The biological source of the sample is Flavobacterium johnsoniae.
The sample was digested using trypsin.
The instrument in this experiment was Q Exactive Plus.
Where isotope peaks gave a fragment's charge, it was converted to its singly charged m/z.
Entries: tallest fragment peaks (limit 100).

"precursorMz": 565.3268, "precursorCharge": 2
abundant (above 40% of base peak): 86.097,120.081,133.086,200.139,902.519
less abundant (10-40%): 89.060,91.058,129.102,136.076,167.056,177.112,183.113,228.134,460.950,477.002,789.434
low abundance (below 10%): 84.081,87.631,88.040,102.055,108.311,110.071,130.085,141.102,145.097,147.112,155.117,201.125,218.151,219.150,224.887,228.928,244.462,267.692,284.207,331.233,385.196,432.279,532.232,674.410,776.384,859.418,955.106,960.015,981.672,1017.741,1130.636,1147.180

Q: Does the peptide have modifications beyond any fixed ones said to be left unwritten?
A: No, nothing to report.

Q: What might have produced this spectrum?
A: NIIDELTIAK
Est. probability: 99%
Also possible: none found

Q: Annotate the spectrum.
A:
86.10	imm. L/I
200.14	a2
902.52	y8
129.10	y1-18
789.43	y7
228.13	b2
88.04	imm. D
84.08	imm. K-17
147.11	y1
331.23	y3
674.41	y6
218.15	y2
130.09	y1-17
102.06	imm. E
432.28	y4
201.13	y2-17

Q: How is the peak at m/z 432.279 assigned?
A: m/z: 432.279 | Ion: y4 | Description: the last 4 residues (TIAK), charge 1+

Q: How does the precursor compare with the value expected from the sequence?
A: The error is 0.0 ppm relative to the theoretical m/z of 565.3268.

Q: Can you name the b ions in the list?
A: b2.

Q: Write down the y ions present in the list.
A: y1, y2, y3, y4, y6, y7 and y8.